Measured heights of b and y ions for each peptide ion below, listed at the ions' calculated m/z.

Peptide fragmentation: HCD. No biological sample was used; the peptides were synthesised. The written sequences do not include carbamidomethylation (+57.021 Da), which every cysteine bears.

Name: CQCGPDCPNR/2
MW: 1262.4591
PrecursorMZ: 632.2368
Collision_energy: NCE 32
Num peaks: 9
289.0965 569 b2
379.6661 105 y6²⁺
386.2146 335 y3
449.1272 245 b3
488.1922 135 y8²⁺
546.2453 490 y4
758.3250 521 y6
815.3464 847 y7
975.3771 999 y8

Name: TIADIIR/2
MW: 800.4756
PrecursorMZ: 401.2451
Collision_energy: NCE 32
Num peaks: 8
175.1190 145 y1
215.1390 105 b2
286.1761 3 b3
288.2030 28 y2
401.2871 348 y3
516.3140 114 y4
587.3511 999 y5
700.4352 35 y6

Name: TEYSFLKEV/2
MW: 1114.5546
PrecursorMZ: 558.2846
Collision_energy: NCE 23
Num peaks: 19
118.0863 72 y1
231.0975 895 b2
247.1288 52 y2
375.2238 166 y3
394.1609 115 b3
435.2238 5 b7²⁺
443.2395 103 y7²⁺
481.1929 48 b4
488.3079 96 y4
499.7451 112 b8²⁺
507.7608 7 y8²⁺
628.2613 25 b5
635.3763 137 y5
722.4083 336 y6
741.3454 63 b6
869.4404 37 b7
885.4716 999 y7
998.4829 151 b8
1014.5142 35 y8